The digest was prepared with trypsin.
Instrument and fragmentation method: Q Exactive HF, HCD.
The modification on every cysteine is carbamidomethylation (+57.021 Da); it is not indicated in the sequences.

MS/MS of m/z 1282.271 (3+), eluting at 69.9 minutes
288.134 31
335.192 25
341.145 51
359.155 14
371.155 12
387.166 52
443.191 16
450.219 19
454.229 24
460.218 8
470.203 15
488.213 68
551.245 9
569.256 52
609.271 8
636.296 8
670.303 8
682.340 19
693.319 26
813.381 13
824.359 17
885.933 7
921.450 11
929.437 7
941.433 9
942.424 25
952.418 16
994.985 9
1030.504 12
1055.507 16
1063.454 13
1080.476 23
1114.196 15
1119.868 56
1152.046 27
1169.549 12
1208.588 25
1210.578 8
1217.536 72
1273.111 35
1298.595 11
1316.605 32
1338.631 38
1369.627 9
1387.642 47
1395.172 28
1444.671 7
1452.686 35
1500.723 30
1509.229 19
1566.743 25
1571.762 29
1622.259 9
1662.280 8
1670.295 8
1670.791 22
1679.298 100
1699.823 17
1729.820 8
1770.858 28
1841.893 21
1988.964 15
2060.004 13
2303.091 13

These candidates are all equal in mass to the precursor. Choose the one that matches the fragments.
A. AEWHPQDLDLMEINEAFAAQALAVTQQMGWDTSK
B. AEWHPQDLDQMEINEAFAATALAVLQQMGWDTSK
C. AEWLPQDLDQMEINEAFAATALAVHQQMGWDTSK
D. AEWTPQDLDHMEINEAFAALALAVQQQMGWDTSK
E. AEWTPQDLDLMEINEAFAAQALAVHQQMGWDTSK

Candidate E, AEWTPQDLDLMEINEAFAAQALAVHQQMGWDTSK. Count of matched b and y ions: 9 for A, 11 for B, 15 for C, 16 for D and 37 for E.

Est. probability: 0.99
Labelled peaks: 1679.298 [y30^2+]; 1217.536 [y10]; 488.213 [b4]; 387.166 [b3]; 569.256 [int. PQDLD]; 341.145 [int. PQD]; 1387.642 [y12]; 1338.631 [y24^2+]; 1452.686 [y26^2+]; 1273.111 [y23^2+]; 1316.605 [y11]; 288.134 [int. WT]; 1500.723 [y13]; 1571.762 [y14]; 1395.172 [y25^2+]; 1770.858 [y16]; 1152.046 [y21^2+]; 693.319 [y6]; 1566.743 [y28^2+]; 1208.588 [y22^2+]; 335.192 [y3]; 454.229 [int. PQDL]; 1080.476 [y9]; 1670.791 [y30-NH3^2+]; 1841.893 [y17]; 682.340 [int. PQDLDL]; 1509.229 [y27^2+]; 450.219 [y4]; 824.359 [y7]; 1699.823 [y15]; 952.418 [y8]; 470.203 [b4-H2O]; 1988.964 [y18]; 2060.004 [y19]; 2303.091 [y21]; 1063.454 [y9-NH3]; 1169.549 [b10]; 1030.504 [y19^2+]; 1298.595 [y11-H2O]; 921.450 [y17^2+]; 1369.627 [y12-H2O]; 994.985 [y18^2+]; 941.433 [b8]; 1622.259 [y29-NH3^2+]; 1729.820 [y31^2+]; 460.218 [a4]; 609.271 [y10^2+]; 1670.295 [y30-H2O^2+]; 636.296 [y5]; 885.933 [y16^2+]